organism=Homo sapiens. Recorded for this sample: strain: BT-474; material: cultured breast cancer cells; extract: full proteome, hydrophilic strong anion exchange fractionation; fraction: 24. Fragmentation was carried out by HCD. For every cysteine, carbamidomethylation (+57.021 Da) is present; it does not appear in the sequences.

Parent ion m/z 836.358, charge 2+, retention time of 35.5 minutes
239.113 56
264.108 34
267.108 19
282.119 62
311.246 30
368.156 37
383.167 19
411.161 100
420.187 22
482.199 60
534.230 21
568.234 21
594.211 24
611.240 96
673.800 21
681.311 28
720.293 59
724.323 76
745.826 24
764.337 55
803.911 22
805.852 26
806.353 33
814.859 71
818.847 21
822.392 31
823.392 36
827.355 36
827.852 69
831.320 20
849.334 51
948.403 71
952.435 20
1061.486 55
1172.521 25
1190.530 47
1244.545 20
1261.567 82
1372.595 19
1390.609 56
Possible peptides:
- [Carbamyl]-THEAEIVEGENHTY (0.99)
Chemical formula: C70H102N20O28
Calculated mass: 1670.7172 Da
Share of listed intensity explained: 77%
Ions assigned:
239.113,int. HT
264.108,b2-H2O+
267.108,int. HE
282.119,b2+
383.167,a3+
411.161,b3+
420.187,y3+
482.199,b4+
534.230,y4+
611.240,b5+
720.293,y6+
724.323,b6+
745.826,b13++
764.337,y13++
823.392,b7+
827.355,parent-H2O++
827.852,parent-NH3++
831.320,y7-H2O+
849.334,y7+
948.403,y8+
952.435,b8+
1061.486,y9+
1172.521,y10-H2O+
1190.530,y10+
1244.545,y11-NH3+
1261.567,y11+
1390.609,y12+